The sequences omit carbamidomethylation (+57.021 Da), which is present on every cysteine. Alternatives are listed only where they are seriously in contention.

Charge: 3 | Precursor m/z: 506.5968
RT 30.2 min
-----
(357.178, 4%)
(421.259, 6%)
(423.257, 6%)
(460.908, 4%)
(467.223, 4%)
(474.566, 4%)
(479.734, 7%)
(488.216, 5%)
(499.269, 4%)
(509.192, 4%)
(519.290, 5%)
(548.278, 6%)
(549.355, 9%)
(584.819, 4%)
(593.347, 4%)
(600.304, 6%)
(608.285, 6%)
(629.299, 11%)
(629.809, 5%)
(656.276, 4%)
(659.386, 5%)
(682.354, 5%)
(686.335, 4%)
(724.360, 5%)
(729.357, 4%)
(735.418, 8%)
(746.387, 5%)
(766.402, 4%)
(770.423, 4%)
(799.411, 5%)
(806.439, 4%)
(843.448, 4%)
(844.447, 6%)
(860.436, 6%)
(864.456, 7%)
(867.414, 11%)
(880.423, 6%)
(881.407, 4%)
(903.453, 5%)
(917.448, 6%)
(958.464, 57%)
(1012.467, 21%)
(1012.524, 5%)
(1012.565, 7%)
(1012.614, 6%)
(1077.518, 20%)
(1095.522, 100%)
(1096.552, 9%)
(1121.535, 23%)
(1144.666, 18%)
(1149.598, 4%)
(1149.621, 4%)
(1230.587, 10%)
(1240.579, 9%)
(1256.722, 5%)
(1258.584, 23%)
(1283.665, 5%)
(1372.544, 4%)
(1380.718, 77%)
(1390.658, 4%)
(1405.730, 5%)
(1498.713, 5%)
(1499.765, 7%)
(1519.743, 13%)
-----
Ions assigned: y3 = 423.257, y11 3+ = 460.908, y9 2+ = 584.819, y11-NH3 2+ = 682.354, b11 2+ = 686.335, b7 = 867.414, y8 = 1012.524, b9-H2O = 1077.518, b9 = 1095.522, a10 = 1230.587, b10-H2O = 1240.579, b10 = 1258.584, y10 = 1283.665, y11 = 1380.718
Proposed peptide: HPDRPYTLDYIK, probability 0.99
Modifications: none; Formula: C70H104N18O20; Monoisotopic mass: 1516.7674 Da; Explained intensity: 43%; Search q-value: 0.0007; Organism: Chryseobacterium nematophagum; Stretches of unproven order: P5-T7, L8-D9

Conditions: The sample under study is from Chryseobacterium nematophagum. Conditions of this sample: material: culture supernatant (secreted proteins); time: overnight culture; extract: TCA precipitation. The protease here was trypsin. Acquired on timsTOF HT.